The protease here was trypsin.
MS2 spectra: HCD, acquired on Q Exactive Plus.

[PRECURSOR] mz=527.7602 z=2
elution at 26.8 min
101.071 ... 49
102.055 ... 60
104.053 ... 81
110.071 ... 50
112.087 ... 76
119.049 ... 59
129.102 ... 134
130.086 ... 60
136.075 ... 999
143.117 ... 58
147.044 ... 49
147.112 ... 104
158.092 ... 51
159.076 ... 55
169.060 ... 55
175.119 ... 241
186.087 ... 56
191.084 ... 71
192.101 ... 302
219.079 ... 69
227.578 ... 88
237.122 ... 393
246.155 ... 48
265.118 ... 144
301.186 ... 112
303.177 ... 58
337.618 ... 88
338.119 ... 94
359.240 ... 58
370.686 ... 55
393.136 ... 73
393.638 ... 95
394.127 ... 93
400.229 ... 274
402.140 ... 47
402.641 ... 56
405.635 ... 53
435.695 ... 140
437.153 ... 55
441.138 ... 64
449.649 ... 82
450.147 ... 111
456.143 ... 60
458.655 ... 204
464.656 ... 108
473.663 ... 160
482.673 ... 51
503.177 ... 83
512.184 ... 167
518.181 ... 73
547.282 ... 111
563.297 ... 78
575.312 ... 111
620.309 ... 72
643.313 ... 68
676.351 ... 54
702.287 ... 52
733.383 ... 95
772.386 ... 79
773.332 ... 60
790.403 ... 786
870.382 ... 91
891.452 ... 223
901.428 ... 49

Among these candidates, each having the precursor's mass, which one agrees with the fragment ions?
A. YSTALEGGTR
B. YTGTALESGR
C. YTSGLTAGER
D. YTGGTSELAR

YTGGTSELAR, candidate D.

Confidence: 0.99
Fragment ions:
m/z 175.119: y(1)+
m/z 246.155: y(2)+
m/z 359.240: y(3)+
m/z 575.312: y(5)+
m/z 733.383: y(7)+
m/z 790.403: y(8)+
m/z 891.452: y(9)+
m/z 265.118: b(2)+
m/z 158.092: y(1)-NH3+
m/z 772.386: y(8)-H2O+
m/z 237.122: a(2)+
m/z 159.076: int. TG
m/z 102.055: imm E
m/z 112.087: imm R-NH3
m/z 136.075: imm Y